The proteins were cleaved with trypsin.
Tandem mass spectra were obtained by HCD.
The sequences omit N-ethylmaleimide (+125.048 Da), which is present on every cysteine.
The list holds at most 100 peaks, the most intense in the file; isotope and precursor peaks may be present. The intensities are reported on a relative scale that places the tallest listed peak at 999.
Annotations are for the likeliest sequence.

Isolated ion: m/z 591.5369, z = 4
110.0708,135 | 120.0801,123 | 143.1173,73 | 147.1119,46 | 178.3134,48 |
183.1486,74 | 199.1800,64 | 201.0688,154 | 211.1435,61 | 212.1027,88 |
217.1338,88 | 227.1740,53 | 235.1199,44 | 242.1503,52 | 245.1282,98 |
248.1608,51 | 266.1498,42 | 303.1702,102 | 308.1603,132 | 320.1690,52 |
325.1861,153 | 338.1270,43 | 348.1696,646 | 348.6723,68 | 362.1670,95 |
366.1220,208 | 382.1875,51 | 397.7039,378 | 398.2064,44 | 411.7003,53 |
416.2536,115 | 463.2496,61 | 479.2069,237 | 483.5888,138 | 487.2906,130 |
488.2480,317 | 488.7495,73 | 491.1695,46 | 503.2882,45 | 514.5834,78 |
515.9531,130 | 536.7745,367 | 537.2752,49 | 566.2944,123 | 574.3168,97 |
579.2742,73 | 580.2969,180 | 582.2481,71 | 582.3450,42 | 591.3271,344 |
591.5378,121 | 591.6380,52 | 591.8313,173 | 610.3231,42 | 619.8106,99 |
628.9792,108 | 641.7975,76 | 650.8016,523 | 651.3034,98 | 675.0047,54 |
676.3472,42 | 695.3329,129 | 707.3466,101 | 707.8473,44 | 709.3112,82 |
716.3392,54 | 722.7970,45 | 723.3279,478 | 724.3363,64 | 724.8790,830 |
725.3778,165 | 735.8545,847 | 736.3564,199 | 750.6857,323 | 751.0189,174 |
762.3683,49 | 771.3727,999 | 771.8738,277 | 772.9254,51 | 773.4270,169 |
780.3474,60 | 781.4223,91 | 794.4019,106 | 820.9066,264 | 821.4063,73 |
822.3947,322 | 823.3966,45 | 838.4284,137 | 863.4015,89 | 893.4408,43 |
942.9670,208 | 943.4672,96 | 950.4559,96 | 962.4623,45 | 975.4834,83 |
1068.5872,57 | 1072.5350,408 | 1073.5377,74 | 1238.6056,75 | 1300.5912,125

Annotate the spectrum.
147.11 = y1 +K | 248.16 = y2 +T | 463.25 = y4 +TN | 610.32 = y5 +F | 838.43 = y7 +DL | 975.48 = y8 +H | 488.25 = y8++ | 1072.54 = y9 +P | 536.77 = y9++ | 1300.59 = y10 +C | 650.80 = y10++ | 707.35 = y11++ +I | 735.85 = y12++ +G | 771.37 = y13++ +A | 514.58 = y13+++ | 820.91 = y14++ +V | 942.97 = y16++ +PF | 628.98 = y16+++ | 750.69 = y18+++ +CH | 479.21 = b3 +LCH | 723.33 = b5 +PF | 362.17 = b5++ | 822.39 = b6 +V | 411.70 = b6++ | 893.44 = b7 +A | 950.46 = b8 +G | 641.80 = y10-H2O++ | 762.37 = y13-H2O++ | 695.33 = a5 | 794.40 = a6 | 591.54 = p++++ | 217.13 = int PF-CO | 235.12 = int HP | 242.15 = int AGI | 245.13 = int PF | 338.13 = int CH-CO | 366.12 = int CH | 382.19 = int HPF | 110.07 = imm(H) | 120.08 = imm(F) | 488.75 = y8++ M+1 | 537.28 = y9++ M+1 | 651.30 = y10++ M+1 | 707.85 = y11++ M+1 | 724.34 = b5 M+1 | 736.36 = y12++ M+1 | 751.02 = y18+++ M+1 | 771.87 = y13++ M+1 | 821.41 = y14++ M+1 | 823.40 = b6 M+1 | 943.47 = y16++ M+1 | 1073.54 = y9 M+1

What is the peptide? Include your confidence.
LCHPFVAGICPHDLFTNTK
Match probability: 0.99
Next best: nothing close
Looks chimeric with: NPLPIYLVFHGGSGSSK/3 at m/z 591.65, with 212.10 = b2 | 325.19 = b3 | 579.27 = y7 | 863.40 = y9 | 962.46 = y10 | 1238.61 = y12